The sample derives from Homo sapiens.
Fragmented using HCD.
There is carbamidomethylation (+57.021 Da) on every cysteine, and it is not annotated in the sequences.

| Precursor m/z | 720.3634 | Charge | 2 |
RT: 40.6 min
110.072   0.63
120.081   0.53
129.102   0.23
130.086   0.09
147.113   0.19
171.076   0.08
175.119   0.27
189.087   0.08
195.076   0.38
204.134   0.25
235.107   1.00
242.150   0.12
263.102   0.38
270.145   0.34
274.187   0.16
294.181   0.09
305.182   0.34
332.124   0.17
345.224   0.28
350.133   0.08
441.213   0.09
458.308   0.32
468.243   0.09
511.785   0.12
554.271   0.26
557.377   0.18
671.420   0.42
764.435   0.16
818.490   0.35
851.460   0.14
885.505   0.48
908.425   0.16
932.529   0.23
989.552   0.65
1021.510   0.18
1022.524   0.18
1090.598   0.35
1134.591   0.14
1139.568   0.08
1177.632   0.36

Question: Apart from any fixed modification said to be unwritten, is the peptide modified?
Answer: None to report.

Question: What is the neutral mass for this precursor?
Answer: 1438.712 Da, calculated as (m/z − 1.00728) × 2.

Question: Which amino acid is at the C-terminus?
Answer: The residue is arginine (R).

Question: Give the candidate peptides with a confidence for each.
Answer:
- DFSTGNFNVLAVR [90%]

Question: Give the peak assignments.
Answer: 175.119 = y1+ | 274.187 = y2+ | 345.224 = y3+ | 458.308 = y4+ | 557.377 = y5+ | 671.420 = y6+ | 818.490 = y7+ | 932.529 = y8+ | 989.552 = y9+ | 1090.598 = y10+ | 1177.632 = y11+ | 263.102 = b2+ | 350.133 = b3+ | 332.124 = b3-H2O+ | 235.107 = a2+ | 171.076 = int ST-H2O | 189.087 = int ST | 120.081 = immonium F

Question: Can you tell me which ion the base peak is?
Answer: The annotation at m/z 235.107 is a2+, which stands for the first 2 residues (DF), charge 1+, minus CO.

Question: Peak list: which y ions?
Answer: y1, y2, y3, y4, y5, y6, y7, y8, y9, y10 and y11.

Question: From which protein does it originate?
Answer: Translocating chain-associated membrane protein 1 (TRAM1, Q15629), residues 285 to 297.